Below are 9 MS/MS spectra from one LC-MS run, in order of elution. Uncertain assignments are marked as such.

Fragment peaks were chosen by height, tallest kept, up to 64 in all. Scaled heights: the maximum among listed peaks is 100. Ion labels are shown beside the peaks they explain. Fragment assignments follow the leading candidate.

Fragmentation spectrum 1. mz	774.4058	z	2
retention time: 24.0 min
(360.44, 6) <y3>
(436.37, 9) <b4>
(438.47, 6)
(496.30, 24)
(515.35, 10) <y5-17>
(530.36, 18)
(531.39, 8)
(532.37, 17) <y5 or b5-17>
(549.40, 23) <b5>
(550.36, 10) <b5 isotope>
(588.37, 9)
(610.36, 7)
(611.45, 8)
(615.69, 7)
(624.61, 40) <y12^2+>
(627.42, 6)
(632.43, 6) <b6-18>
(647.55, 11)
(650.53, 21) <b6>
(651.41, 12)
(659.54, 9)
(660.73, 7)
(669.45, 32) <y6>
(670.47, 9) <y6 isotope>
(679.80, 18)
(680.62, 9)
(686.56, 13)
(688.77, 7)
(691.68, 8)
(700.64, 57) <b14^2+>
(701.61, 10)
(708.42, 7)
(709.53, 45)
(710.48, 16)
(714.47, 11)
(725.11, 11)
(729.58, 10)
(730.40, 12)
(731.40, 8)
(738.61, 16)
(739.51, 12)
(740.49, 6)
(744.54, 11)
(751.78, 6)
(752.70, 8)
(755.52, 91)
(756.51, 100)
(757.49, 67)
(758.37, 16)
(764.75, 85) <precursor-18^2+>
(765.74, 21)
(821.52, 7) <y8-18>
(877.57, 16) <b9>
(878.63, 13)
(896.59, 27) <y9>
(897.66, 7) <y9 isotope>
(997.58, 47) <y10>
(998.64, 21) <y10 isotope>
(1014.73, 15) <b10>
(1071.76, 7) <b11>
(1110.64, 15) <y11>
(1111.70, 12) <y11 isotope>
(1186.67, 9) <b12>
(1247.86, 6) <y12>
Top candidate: VAQHLTGAVHGDNVK as its M+2 isotope (probable, 90%)
Theoretical neutral mass: 1544.8059 Da | Matched intensity: 43% | From protein: Ectopic P granules protein 5 homolog (Epg5, Q80TA9)

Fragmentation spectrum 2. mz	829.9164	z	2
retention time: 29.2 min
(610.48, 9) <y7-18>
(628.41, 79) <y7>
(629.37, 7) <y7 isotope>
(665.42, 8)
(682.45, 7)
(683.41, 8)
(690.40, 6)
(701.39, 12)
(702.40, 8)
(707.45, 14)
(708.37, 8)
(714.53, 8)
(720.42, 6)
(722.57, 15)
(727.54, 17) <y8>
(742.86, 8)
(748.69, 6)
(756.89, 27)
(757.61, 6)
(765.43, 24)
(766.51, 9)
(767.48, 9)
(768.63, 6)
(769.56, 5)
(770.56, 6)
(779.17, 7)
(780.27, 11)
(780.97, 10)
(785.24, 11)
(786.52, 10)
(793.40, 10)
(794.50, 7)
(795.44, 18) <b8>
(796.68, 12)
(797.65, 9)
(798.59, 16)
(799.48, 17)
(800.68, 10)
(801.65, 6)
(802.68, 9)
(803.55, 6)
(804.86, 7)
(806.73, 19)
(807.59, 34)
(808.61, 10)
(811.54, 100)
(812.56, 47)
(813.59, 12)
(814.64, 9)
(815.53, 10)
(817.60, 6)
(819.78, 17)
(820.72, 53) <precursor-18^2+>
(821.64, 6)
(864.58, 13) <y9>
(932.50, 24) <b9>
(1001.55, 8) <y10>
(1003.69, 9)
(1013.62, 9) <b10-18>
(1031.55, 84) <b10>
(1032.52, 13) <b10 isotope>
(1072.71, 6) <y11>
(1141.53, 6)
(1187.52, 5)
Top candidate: VGSLDN(+0.98)AHHVPGGGNVK (secure, 98%)
Theoretical neutral mass: 1657.8172 Da | Matched intensity: 34% | From protein: Microtubule-associated protein 2 (Map2, P20357)

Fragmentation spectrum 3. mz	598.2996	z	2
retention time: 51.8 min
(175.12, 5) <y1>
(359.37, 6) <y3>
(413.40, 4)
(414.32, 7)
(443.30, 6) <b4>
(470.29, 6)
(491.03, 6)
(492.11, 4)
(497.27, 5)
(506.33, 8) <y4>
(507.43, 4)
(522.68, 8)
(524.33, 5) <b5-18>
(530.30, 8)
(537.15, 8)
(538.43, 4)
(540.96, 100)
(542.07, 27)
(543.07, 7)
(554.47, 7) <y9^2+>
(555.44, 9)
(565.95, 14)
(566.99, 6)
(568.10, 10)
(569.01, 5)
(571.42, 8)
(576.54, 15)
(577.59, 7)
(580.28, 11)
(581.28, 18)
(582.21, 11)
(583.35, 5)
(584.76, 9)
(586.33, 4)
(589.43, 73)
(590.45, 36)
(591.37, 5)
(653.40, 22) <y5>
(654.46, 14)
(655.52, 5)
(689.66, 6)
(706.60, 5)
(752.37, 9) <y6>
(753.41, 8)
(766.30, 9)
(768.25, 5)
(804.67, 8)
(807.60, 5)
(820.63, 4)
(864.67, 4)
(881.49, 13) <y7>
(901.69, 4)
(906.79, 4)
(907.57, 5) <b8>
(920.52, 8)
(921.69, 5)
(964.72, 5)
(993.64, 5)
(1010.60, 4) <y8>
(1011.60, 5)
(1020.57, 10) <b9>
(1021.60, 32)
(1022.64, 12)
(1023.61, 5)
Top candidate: SPEEVFM(+15.99)AIR as its M+1 isotope (secure, 99%)
Theoretical neutral mass: 1193.5751 Da | Matched intensity: 14% | From protein: Neurofibromin (Nf1, Q04690)

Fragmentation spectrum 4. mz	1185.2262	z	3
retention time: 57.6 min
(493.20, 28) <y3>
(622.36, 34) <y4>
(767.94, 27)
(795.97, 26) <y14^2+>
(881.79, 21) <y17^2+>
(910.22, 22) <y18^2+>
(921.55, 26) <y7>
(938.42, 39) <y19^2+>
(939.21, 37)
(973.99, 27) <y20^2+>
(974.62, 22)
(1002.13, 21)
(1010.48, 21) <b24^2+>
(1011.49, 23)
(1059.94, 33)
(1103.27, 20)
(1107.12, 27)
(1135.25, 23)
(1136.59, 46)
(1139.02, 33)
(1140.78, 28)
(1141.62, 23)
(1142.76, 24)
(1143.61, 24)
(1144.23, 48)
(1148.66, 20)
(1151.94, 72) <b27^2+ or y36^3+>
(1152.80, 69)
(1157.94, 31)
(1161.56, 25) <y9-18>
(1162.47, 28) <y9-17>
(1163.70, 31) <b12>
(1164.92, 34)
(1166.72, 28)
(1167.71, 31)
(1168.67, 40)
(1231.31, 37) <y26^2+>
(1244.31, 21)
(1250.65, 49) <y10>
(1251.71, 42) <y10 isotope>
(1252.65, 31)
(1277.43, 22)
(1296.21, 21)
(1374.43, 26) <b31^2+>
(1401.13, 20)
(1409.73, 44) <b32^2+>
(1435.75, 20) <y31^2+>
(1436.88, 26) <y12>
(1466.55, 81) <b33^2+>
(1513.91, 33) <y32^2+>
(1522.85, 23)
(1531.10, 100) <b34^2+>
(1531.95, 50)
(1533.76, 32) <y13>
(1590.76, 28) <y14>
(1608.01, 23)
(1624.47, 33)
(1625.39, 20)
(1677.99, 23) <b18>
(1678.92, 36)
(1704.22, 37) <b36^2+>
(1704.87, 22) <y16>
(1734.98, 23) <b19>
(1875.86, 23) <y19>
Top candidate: VLNAERPLAGAAGGEEAAGGGGGGPGEAEEDALEWC(+57.02)K as its M+1 isotope (favoured, 75%); VLN(+0.98)AERPLAGAAGGEEAAGGGGGGPGEAEEDALEWC(+57.02)K (outside chance, 15%)
The extra dalton could be deamidation or an isotope peak.
From protein: E3 ubiquitin-protein ligase UBR3 (Ubr3, Q5U430)

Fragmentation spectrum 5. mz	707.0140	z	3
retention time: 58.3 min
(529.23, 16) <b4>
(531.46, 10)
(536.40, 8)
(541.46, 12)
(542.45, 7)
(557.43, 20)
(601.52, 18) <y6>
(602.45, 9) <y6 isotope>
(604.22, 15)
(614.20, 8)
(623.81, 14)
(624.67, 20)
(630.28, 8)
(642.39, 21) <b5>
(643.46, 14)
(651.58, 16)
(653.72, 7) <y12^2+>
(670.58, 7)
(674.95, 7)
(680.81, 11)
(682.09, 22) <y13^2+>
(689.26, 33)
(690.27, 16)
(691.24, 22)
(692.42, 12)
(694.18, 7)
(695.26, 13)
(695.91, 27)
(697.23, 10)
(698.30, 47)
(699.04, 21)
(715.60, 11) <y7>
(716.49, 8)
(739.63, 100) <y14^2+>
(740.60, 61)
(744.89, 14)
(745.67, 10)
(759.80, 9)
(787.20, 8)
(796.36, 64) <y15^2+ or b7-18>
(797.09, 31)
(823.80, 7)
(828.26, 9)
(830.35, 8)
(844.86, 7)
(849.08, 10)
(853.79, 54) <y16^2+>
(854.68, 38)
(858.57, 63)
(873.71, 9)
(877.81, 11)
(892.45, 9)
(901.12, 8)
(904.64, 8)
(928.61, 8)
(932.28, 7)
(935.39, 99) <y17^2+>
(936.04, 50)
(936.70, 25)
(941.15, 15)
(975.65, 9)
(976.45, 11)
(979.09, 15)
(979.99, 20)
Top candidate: YSYDLN(+0.98)GNLHLLNPGNSAR (favoured, 70%); YSYDLNGN(+0.98)LHLLNPGNSAR (outside chance, 20%)
These differ only in where the modification sits.
From protein: Teneurin-2 (Tenm2, Q9WTS5)

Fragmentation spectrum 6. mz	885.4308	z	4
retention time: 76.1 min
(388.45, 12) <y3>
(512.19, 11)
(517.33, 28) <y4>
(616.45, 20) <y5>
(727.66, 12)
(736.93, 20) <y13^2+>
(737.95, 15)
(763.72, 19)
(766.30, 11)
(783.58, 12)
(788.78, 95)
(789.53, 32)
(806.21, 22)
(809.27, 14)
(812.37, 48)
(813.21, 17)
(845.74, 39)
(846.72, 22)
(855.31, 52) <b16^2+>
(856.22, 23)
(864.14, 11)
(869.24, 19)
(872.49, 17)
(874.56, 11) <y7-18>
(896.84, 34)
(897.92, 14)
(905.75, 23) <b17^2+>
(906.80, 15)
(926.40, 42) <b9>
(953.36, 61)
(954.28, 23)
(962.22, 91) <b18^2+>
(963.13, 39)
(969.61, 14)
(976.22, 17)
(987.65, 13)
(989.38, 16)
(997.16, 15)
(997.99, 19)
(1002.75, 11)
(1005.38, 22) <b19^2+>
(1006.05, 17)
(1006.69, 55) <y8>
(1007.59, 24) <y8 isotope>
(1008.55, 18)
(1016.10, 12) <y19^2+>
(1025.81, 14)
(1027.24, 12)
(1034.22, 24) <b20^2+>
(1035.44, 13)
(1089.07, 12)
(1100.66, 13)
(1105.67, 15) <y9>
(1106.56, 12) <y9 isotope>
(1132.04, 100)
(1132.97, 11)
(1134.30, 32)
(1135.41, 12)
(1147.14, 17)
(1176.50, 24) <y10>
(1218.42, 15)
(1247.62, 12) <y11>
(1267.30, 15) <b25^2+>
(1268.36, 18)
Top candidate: C(+57.02)PAGVVPAC(+71.04)HNSEDTVTISGPQAAVNEFVEQLK (uncertain, 55%)

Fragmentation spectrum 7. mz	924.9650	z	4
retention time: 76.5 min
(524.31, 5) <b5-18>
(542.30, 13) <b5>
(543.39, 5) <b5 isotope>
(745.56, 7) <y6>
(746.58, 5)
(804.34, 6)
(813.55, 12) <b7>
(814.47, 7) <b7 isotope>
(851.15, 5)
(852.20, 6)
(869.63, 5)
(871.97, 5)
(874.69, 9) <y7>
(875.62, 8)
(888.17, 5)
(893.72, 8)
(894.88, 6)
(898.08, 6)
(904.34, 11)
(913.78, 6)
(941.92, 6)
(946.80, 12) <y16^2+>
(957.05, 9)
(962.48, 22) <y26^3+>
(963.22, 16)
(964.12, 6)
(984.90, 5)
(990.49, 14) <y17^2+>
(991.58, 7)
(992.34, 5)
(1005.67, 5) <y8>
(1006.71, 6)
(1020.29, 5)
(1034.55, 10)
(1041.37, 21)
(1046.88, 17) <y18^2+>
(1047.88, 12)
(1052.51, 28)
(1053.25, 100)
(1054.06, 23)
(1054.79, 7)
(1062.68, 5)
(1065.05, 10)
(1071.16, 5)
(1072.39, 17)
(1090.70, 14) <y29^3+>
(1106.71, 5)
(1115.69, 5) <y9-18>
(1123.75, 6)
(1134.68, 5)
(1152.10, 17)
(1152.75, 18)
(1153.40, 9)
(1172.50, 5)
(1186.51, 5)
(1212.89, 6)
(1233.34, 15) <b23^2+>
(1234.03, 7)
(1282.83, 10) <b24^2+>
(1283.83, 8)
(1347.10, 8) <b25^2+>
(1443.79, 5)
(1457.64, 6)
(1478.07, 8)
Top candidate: LSVEIPC(+71.04)PPPVSEADLSTDEKGEVQMEFIQLPK (outside chance, 35%)

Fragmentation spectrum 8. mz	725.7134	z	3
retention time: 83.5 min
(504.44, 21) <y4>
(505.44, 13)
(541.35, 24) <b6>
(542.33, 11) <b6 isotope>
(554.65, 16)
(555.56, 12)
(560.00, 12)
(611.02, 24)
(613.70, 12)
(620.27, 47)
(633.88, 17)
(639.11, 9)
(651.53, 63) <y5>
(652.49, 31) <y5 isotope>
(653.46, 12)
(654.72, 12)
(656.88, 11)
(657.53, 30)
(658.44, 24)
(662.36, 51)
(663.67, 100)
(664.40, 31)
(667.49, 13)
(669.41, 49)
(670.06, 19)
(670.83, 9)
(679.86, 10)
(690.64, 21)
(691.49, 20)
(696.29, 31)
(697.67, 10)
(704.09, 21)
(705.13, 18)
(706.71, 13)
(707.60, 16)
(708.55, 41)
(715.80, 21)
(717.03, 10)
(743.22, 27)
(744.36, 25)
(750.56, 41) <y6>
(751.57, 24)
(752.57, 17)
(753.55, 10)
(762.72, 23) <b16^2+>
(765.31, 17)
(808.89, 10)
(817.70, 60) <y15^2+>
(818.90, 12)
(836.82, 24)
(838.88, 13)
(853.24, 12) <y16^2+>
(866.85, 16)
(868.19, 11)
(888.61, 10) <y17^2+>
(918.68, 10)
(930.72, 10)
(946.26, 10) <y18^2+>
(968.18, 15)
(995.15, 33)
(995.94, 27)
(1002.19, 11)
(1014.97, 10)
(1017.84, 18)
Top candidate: GEPDAAPLSAPAFSLVFPM(+15.99)LK as its M+1 isotope (uncertain, 50%)

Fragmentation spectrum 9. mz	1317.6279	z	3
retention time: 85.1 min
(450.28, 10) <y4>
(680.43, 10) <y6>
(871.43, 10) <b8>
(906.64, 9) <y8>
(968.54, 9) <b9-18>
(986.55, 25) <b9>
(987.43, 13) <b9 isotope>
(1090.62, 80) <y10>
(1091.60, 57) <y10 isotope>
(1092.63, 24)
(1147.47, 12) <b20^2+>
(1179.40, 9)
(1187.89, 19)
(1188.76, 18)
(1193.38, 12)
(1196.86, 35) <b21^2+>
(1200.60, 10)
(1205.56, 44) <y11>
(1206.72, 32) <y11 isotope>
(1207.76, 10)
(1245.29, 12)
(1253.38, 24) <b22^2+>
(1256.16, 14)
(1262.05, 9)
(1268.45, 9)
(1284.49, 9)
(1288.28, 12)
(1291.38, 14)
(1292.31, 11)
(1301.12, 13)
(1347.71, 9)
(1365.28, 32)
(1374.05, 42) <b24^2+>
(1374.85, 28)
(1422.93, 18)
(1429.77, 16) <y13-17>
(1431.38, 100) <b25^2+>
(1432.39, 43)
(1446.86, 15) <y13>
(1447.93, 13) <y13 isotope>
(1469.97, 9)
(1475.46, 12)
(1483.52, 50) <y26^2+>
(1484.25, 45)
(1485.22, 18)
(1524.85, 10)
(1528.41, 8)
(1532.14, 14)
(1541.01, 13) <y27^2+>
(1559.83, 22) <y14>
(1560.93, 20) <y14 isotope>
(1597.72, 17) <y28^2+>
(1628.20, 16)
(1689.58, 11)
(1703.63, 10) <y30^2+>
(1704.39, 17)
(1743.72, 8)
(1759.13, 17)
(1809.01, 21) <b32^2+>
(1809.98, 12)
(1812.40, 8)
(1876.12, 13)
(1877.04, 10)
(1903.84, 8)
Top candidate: LMGDEPDLDPDINKDFFESNVLQLDPSLLTEN(+0.98)GMK (probable, 85%)
Theoretical neutral mass: 3949.8489 Da | Matched intensity: 55% | From protein: Ubiquitin carboxyl-terminal hydrolase 9X (Usp9x, P70398)

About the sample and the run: The sample under study is from Mus musculus. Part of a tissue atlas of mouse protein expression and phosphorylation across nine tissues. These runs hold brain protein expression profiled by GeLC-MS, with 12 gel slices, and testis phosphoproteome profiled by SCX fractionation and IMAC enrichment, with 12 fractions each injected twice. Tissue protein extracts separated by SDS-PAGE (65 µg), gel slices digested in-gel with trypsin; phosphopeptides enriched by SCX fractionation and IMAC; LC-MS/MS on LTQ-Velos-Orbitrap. The sample: run type: fraction series; material: brain; extract: whole proteome, in-gel tryptic digest; fraction: 2. Protease for the digest: trypsin. Precursor fragmentation: CID. Fragment masses are of low resolution, good to about 0.5 m/z.